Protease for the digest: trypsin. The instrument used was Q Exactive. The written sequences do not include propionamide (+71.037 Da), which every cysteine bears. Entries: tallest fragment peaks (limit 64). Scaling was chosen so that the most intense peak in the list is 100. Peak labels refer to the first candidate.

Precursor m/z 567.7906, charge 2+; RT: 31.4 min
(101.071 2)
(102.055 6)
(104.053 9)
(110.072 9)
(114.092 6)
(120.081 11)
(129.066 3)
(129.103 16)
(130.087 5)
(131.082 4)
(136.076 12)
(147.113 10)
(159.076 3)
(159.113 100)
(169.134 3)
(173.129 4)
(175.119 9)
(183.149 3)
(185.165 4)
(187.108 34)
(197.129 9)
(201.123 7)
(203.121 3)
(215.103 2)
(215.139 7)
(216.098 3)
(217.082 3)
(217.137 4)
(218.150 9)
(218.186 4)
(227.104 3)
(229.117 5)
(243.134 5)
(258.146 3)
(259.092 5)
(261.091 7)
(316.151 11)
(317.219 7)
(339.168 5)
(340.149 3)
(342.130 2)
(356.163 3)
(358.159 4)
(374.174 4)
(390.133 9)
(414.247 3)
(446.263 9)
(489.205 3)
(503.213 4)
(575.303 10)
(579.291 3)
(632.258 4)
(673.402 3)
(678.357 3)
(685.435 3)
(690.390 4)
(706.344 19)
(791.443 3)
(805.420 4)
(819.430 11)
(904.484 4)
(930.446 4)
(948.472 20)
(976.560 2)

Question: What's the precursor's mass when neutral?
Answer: The calculation (m/z − 1.00728) × 2 returns 1133.567 Da.

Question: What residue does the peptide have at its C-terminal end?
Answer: Lysine [K].

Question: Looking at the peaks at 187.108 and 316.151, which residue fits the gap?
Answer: They sit 129.043 apart, and that matches glutamate (E) (residue mass 129.043).

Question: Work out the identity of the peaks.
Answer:
mz,ion
147.113,y1
218.150,y2
317.219,y3
446.263,y4
575.303,y5
706.344,y6
819.430,y7
948.472,y8
187.108,b2
316.151,b3
129.103,y1-H2O
130.087,y1-NH3
201.123,y2-NH3
159.113,a2
215.139,EL-CO internal
229.117,VE internal
243.134,EL internal
259.092,EE internal
261.091,ME internal
340.149,EEV-H2O internal
356.163,ELM-H2O internal
358.159,EEV internal
374.174,ELM internal
390.133,MEE internal
489.205,MEEV internal
102.055,imm(E)
104.053,imm(M)

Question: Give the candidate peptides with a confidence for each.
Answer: SVELMEEVAK
Estimated confidence: 99%

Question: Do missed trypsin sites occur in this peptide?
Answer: No missed sites.

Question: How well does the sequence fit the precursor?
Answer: Computed m/z 567.7892, giving +2.5 ppm error.

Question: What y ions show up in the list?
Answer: y1, y2, y3, y4, y5, y6, y7 and y8.

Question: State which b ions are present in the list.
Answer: b2 and b3.